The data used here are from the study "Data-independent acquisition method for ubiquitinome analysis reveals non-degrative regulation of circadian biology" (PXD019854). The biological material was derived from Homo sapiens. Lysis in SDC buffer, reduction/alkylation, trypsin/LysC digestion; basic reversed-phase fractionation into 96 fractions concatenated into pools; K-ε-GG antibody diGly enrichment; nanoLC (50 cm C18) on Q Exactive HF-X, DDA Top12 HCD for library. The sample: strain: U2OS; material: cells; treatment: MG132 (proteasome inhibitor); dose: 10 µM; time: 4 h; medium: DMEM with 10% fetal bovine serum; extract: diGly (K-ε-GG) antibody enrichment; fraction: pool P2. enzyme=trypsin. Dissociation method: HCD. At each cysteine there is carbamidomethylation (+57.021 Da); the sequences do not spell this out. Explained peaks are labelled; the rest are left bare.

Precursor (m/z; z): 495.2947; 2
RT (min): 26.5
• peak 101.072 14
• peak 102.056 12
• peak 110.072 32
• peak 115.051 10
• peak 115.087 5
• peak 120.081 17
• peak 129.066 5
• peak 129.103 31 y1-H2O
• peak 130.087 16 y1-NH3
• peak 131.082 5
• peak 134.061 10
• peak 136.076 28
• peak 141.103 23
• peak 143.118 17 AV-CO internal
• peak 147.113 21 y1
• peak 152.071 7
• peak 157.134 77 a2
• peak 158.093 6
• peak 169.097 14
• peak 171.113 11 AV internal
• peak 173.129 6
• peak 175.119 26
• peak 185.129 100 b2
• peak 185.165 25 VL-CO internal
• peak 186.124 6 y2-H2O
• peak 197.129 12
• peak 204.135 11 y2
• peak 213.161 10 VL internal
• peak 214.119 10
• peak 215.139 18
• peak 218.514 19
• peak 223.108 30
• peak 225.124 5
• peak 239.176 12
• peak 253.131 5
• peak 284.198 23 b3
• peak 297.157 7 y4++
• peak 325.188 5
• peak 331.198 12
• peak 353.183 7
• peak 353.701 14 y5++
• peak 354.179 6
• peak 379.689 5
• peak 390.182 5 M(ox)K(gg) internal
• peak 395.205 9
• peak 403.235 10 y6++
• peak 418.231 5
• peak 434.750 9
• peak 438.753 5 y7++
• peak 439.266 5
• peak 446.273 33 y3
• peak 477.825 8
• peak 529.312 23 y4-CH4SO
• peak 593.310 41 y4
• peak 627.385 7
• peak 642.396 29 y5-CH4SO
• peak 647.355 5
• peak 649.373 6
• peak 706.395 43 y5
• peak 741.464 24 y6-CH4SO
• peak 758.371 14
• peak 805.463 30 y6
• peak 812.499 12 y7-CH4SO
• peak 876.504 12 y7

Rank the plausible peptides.
LAVLM(ox)K(gg)GK (confidence 0.99)

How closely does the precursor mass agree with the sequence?
By calculation the m/z is 495.2942, which means an error of +0.9 ppm.